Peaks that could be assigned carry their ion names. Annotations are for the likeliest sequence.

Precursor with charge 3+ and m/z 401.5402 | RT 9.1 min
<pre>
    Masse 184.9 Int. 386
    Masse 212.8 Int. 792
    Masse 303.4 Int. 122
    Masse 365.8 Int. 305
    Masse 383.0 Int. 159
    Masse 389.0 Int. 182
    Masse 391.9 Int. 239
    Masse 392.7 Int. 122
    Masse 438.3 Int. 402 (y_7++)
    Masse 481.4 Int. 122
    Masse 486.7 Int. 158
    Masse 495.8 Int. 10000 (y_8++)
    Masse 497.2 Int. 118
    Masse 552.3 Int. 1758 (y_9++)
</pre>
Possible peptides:
- VLDAKEDEQR, probability 90%
Theoretical neutral mass: 1201.5939 Da | Organism: Trichococcus patagoniensis | Observed mass: 1201.599 Da | Order not fixed by the main ion series: A4-R10

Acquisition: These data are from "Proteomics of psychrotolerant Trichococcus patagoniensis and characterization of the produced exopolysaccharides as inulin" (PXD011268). The sample originates from Trichococcus patagoniensis. Experimental condition: strain: DSM 18806T; material: cells; treatment: growth at 0 °C; extract: French press lysate, in-gel tryptic digest; fraction: gel slice b. The enzyme used for digestion was trypsin. Tandem mass spectra were obtained on LTQ Orbitrap by means of CID fragmentation. Fragments were measured at unit resolution, so match them within 0.5 m/z.